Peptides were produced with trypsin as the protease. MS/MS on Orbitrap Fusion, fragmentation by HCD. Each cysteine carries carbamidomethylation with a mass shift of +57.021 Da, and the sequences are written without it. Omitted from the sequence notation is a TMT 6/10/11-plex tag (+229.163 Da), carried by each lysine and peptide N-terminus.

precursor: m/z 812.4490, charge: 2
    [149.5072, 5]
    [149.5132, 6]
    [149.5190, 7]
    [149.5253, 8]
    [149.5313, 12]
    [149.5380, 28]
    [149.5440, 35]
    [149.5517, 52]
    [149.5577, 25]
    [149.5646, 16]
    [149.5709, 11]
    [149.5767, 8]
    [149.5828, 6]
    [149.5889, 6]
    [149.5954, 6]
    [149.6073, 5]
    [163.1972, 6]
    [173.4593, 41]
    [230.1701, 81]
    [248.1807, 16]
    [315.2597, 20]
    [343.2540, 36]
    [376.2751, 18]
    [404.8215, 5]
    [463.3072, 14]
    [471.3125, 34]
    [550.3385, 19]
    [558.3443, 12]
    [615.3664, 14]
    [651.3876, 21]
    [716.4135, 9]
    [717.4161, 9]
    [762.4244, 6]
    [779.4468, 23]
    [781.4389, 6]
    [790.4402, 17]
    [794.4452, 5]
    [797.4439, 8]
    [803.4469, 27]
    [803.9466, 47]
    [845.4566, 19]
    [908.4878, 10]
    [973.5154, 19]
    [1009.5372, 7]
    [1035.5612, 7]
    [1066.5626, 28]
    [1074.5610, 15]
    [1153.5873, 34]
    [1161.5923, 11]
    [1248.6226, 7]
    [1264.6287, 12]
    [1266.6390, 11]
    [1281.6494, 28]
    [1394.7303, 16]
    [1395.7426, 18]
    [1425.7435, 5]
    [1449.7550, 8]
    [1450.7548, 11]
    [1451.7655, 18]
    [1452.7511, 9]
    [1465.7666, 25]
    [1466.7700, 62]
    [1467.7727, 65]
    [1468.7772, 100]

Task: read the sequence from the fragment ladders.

The precursor at m/z 812.4490 with charge 2+ has a neutral mass of 1622.883 Da.

y ions: C-terminus first, starting mass water plus a proton (19.018):
y1 376.2751: +357.2573 = K(+229.16)
y2 463.3072: +87.0321 = S
y3 550.3385: +87.0313 = S
y4 651.3876: +101.0491 = T
y5 779.4468: +128.0592 = Q
y6 908.4878: +129.0410 = E
y7 1009.5372: +101.0494 = T
y8 1066.5626: +57.0254 = G
y9 1153.5873: +87.0247 = S
y10 1281.6494: +128.0621 = Q
Going from the last y ion to the whole peptide (MH+): 342.24 = L/I with the terminal +229.16

For the b series, read from the N-terminus and start from a proton (1.007):
b1 343.2540: +342.2467 = L/I with the terminal +229.16
b2 471.3125: +128.0585 = Q
b3 558.3443: +87.0318 = S
b4 615.3664: +57.0221 = G
b5 716.4135: +101.0471 = T
b6 845.4566: +129.0431 = E
b7 973.5154: +128.0588 = Q
b8 1074.5610: +101.0456 = T
b9 1161.5923: +87.0313 = S
b10 1248.6226: +87.0303 = S
Last b -> MH+ - H2O (whole peptide): 357.26 = K(+229.16)

The matched peptide is LQSGTEQTSSK, calculated mass 1622.888 Da. The masses do not tell L from I, so that choice is not read from the ladders.

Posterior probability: 99%
Identified fragments: {"230.1701": "whole tag", "315.2597": "a1+", "343.2540": "b1+", "376.2751": "y1+", "463.3072": "y2+", "471.3125": "b2+", "550.3385": "y3+", "558.3443": "b3+", "615.3664": "b4+", "651.3876": "y4+", "716.4135": "b5+", "762.4244": "y5-NH3+", "779.4468": "y5+", "803.4469": "precursor-H2O++", "803.9466": "precursor-H2O++ iso1", "845.4566": "b6+", "908.4878": "y6+", "973.5154": "b7+", "1009.5372": "y7+", "1066.5626": "y8+", "1074.5610": "b8+", "1153.5873": "y9+", "1161.5923": "b9+", "1248.6226": "b10+", "1264.6287": "y10-NH3+", "1281.6494": "y10+"}